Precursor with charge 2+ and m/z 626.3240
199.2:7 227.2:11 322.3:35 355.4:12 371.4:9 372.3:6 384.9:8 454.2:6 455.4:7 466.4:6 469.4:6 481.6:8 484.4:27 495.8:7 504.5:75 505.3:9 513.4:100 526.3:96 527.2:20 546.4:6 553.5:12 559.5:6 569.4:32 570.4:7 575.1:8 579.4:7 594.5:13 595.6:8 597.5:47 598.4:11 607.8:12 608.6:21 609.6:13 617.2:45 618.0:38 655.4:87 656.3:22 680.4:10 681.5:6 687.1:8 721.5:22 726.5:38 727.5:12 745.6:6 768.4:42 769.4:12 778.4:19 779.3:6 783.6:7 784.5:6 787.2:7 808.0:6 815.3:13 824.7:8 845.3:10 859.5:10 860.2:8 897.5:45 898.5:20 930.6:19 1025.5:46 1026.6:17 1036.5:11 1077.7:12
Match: IIQELEGM(ox)FR - very strong
Mods: oxidation on M8
Chemical formula: C55H90N14O17S
Error: +0.4 ppm
Share of listed intensity explained: 64%
Backbone bonds with an ion: 8 of 9
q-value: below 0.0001
Neutral mass: 1250.633 Da
Marked peaks: y2 = 322.3; y3 = 469.4; y4 = 526.3; y5 = 655.4; y6 = 768.4; y6²⁺ = 384.9; y7 = 897.5; y8 = 1025.5; y8²⁺ = 513.4; b2 = 227.2; b3 = 355.4; b4 = 484.4; b5 = 597.5; b6 = 726.5; b7 = 783.6; b8 = 930.6; b9 = 1077.7; b4-H2O = 466.4; b5-H2O = 579.4; a2 = 199.2; prec-H2O²⁺ = 617.2; y4 M+1 = 527.2; b5 M+1 = 598.4; y5 M+1 = 656.3; b6 M+1 = 727.5; y6 M+1 = 769.4; y7 M+1 = 898.5; y8 M+1 = 1026.6

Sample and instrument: Species listed for the study: Bathymodiolus thermophilus and Bathymodiolus azoricus. Sample conditions: material: gill tissue. Proteins were proteolysed with trypsin. The fragment scans are low resolution (about ±0.5 m/z).